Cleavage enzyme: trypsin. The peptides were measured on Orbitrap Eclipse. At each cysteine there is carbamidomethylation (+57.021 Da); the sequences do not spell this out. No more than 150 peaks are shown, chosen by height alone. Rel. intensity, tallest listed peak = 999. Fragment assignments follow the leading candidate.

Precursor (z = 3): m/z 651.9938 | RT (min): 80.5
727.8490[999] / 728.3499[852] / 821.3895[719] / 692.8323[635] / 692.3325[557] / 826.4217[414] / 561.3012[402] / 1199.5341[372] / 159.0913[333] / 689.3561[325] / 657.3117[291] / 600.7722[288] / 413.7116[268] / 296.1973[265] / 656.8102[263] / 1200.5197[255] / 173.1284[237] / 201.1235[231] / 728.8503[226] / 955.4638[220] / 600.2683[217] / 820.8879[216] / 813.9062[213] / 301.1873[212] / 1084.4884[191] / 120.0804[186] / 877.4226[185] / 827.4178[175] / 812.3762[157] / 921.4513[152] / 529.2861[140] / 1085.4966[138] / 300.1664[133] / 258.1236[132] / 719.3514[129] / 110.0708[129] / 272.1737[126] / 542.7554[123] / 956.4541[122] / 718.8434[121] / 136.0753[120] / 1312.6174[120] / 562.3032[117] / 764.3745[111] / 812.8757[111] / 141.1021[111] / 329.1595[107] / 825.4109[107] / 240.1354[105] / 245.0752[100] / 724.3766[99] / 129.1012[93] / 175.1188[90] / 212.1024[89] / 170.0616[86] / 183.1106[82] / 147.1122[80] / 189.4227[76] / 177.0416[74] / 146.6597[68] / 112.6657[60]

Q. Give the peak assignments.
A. 175.1188 [y1 +R], 561.3012 [y5], 689.3561 [y6 +Q], 826.4217 [y7 +H], 413.7116 [y7^2+], 955.4638 [y8 +E], 1084.4884 [y9 +E], 542.7554 [y9^2+], 1199.5341 [y10 +D], 600.2683 [y10^2+], 1312.6174 [y11 +L], 656.8102 [y11^2+], 692.3325 [y12^2+ +A], 727.8490 [y13^2+ +A], 820.8879 [y14^2+ +W], 877.4226 [y15^2+ +L], 201.1235 [b2 +LS], 718.8434 [y13-H2O^2+], 812.3762 [y14-NH3^2+], 183.1106 [b2-H2O], 296.1973 [b3-H2O], 173.1284 [a2], 245.0752 [DE internal], 258.1236 [WA internal], 329.1595 [WAA internal], 110.0708 [immonium H], 159.0913 [immonium W], 562.3032 [y5 isotope], 600.7722 [y10^2+ isotope], 657.3117 [y11^2+ isotope], 692.8323 [y12^2+ isotope], 719.3514 [y13-H2O^2+ isotope], 728.3499 [y13^2+ isotope], 728.8503 [y13^2+ 2nd isotope], 812.8757 [y14-NH3^2+ isotope], 827.4178 [y7 isotope], 1085.4966 [y9 isotope]

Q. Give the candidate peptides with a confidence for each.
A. LSLWAALDEEHQGEISR
Reliability: 99%

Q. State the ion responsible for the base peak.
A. At m/z 727.8490 the ion is y13^2+, which denotes the last 13 residues (AALDEEHQGEISR), charge 2+.

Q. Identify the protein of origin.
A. EF-hand domain-containing protein (TGME49_230350, A0A125YWX8), residues 1088 to 1104.

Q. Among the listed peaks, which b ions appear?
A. b2.